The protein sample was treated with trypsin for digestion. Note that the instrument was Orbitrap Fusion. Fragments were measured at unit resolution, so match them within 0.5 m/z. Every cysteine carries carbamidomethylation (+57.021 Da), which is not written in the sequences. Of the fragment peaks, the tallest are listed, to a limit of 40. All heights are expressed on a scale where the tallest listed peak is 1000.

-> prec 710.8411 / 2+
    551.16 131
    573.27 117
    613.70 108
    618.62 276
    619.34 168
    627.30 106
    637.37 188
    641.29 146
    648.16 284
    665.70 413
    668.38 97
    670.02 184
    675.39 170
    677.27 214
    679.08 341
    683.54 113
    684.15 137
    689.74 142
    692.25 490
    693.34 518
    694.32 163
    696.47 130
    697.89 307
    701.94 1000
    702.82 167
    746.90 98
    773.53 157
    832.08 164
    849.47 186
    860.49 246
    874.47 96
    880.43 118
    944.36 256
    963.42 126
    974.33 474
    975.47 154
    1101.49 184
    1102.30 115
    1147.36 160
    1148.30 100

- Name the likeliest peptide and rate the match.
  ALDM(ox)NSAEDAIVR (99%)

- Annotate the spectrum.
  573.27 = y5; 648.16 = b6; 675.39 = y12^2; 701.94 = precursor-18^2; 860.49 = y8; 963.42 = b9; 974.33 = y9; 975.47 = y9 iso1; 1147.36 = b11; 1148.30 = b11 iso1

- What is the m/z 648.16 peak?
  At m/z 648.16 the ion is b6, which denotes the first 6 residues (ALDMNS), charge 1+.

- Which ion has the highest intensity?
  Ion: precursor-18^2. m/z: 701.94. Corresponds to the whole peptide after loss of water.

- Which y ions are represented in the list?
  y5, y8, y9 and y12.

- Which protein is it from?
  Thiamine thiazole synthase, chloroplastic (THI1, A0A8T2V1E9), residues 265 to 277.